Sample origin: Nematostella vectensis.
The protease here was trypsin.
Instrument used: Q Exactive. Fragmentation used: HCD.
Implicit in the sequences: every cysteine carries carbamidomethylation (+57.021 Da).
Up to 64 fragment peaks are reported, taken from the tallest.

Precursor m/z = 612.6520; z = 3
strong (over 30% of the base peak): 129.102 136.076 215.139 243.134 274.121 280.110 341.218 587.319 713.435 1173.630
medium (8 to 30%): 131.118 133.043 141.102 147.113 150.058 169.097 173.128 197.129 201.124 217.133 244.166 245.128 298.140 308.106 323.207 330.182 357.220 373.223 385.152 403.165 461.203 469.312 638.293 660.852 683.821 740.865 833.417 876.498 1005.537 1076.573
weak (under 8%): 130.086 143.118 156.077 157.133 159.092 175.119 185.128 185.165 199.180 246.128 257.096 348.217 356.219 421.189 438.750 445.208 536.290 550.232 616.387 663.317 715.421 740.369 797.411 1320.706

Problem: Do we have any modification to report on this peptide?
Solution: No, none.

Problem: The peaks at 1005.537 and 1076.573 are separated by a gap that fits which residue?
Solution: Gap 71.036: alanine (A), residue mass 71.037.

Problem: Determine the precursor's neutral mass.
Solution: Result 1834.934 Da; calc: (m/z − 1.00728) × 3.

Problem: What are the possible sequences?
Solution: IEICFPAEYPFKPPK (confidence 99%)

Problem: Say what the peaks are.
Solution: 147.11 [y1]; 244.17 [y2]; 341.22 [y3]; 469.31 [y4]; 616.39 [y5]; 713.44 [y6]; 357.22 [y6++]; 876.50 [y7]; 438.75 [y7++]; 1005.54 [y8]; 1076.57 [y9]; 1173.63 [y10]; 587.32 [y10++]; 1320.71 [y11]; 660.85 [y11++]; 740.87 [y12++]; 797.41 [y13++]; 243.13 [b2]; 356.22 [b3]; 663.32 [b5]; 129.10 [y1-H2O]; 130.09 [y1-NH3]; 323.21 [y3-H2O]; 215.14 [a2]; 141.10 [PA-CO internal]; 169.10 [PA internal]; 217.13 [FP-CO internal]; 245.13 [FP internal]; 246.13 [IC-CO internal]; 274.12 [IC internal]; 280.11 [CF-CO internal]; 298.14 [PAE internal]; 308.11 [CF internal]; 373.22 [PFK internal]; 385.15 [EIC-H2O internal]; 403.17 [EIC internal]; 421.19 [ICF internal]; 445.21 [FPAE internal]; 461.20 [PAEY internal]; 536.29 [YPFK internal]; 550.23 [EICF internal]; 133.04 [imm C(cam)]; 136.08 [imm Y]